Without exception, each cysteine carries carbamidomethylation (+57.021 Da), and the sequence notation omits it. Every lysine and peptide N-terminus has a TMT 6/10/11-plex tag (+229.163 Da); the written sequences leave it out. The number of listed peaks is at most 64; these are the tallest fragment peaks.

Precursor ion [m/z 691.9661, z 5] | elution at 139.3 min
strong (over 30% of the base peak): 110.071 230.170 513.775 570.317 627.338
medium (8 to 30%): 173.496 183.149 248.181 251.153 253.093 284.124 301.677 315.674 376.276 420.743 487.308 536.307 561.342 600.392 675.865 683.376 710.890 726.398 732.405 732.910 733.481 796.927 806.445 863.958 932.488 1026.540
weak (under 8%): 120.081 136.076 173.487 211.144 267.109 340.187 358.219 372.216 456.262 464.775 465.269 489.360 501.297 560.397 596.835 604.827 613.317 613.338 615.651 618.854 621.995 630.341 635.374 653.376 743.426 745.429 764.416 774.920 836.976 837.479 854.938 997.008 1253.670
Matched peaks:
* 376.276 = y1
* 536.307 = y2
* 635.374 = y3
* 764.416 = y4
* 561.342 = y5^2
* 618.854 = y6^2
* 683.376 = y7^2
* 732.910 = y8^2
* 806.445 = y9^2
* 863.958 = y10^2
* 932.488 = y11^2
* 621.995 = y11^3
* 997.008 = y12^2
* 501.297 = b2
* 251.153 = b2^2
* 630.341 = b3
* 315.674 = b3^2
* 743.426 = b4
* 372.216 = b4^2
* 420.743 = b5^2
* 456.262 = b6^2
* 1026.540 = b7
* 513.775 = b7^2
* 570.317 = b8^2
* 1253.670 = b9
* 627.338 = b9^2
* 675.865 = b10^2
* 732.405 = b11^2
* 796.927 = b12^2
* 615.651 = b14^3
* 613.317 = b3-NH3
* 726.398 = b4-NH3
* 183.149 = internal LP-CO
* 211.144 = internal LP
* 253.093 = internal HD
* 267.109 = internal EH
* 284.124 = internal PAD
* 340.187 = internal ELP
* 487.308 = internal KE
* 110.071 = immonium H
* 120.081 = immonium F
* 230.170 = whole tag
Suggested sequence: RDELPADLNPLEHDFVEDKEVCK (near certain, 99%)
Cleavages seen: 21 of 22
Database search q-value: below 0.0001
Measured neutral mass: 3454.794 Da
Order not shown by the fragments: R1-D2

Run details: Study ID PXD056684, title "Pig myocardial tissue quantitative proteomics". Taxonomy: Sus scrofa domesticus. Sample conditions: strain: Large White; material: myocardial tissue. The peptides result from digestion with trypsin. Instrument: Orbitrap Fusion; fragmentation: HCD.